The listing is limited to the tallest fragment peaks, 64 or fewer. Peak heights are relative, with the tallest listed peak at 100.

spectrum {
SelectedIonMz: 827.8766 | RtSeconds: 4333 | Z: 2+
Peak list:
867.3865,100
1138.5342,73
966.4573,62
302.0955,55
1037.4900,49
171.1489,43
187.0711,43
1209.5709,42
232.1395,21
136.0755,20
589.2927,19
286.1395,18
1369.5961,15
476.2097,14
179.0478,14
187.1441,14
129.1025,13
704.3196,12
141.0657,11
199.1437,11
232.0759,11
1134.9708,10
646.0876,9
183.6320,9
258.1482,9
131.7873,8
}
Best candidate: GEVC[Carbamidomethyl]ATAVYDLEDGR
P(correct): 99%
PTMs: carbamidomethylation on C4 | Theoretical neutral mass: 1653.7305 Da | Error: +5.0 ppm | Share of listed intensity explained: 80% | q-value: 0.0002 | Precursor neutral mass: 1653.739 Da | Residues the ladder does not order: G1-E2, E12-D13, G14-R15
Fragment annotation:
232.14 → y2
476.21 → y4
589.29 → y5
704.32 → y6
867.39 → y7
966.46 → y8
1037.49 → y9
1138.53 → y10
1209.57 → y11
1369.60 → y12
187.07 → b2
286.14 → b3
258.15 → a3
232.08 → int(C[Carbamidomethyl]A)
302.10 → int(EDG)
136.08 → imm Y

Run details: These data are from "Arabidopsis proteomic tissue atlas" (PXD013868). Organism(s): Arabidopsis thaliana. Experimental condition: strain: Columbia-0; genotype: wild type. The proteins were cleaved with trypsin. How were the spectra acquired? On Q Exactive HF, using HCD.